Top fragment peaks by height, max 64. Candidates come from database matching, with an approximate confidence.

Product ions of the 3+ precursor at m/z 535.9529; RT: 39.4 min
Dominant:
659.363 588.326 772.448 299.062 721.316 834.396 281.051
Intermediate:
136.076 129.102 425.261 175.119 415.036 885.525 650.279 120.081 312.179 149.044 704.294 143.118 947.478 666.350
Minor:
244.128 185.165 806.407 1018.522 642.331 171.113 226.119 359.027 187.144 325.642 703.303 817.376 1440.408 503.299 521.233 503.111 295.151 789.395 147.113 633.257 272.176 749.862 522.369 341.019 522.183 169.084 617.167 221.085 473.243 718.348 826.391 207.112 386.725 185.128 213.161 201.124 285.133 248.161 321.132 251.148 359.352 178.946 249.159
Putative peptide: KDYNEALLAYLHR
Confidence: 99%
Other contenders: nothing close
Modified residues: none; Molecular formula: C73H112N20O21; Calculated mass: 1604.8311 Da; Error: +3.6 ppm; Matched intensity: 63%; Cleavages seen: 10 of 12; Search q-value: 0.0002; From protein: Histidine--tRNA ligase (hisS, B0MCP9); Location: 157-169; Residues the ladder does not order: K1-D2, Y3-N4
Ions assigned: 659.363: y5, 588.326: y4, 772.448: y6, 721.316: b6, 834.396: b7, 136.076: Imm-Y, 425.261: y3, 175.119: y1, 885.525: y7, 650.279: b5, 312.179: y2, 704.294: b6-NH3, 947.478: b8, 244.128: b2, 806.407: a7, 1018.522: b9, 642.331: y5-NH3, 226.119: b2-H2O, 325.642: b5(2+), 703.303: b6-H2O, 817.376: b7-NH3, 521.233: b4, 295.151: y2-NH3, 633.257: b5-NH3, 522.183: int(DYNE), 386.725: y6(2+), 185.128: int(AL), 251.148: int(LH)

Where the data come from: Species listed for the study: Anaerostipes caccae and Pseudoramibacter alactolyticus. The proteins were cleaved with trypsin. MS2 spectra: HCD, acquired on Q Exactive.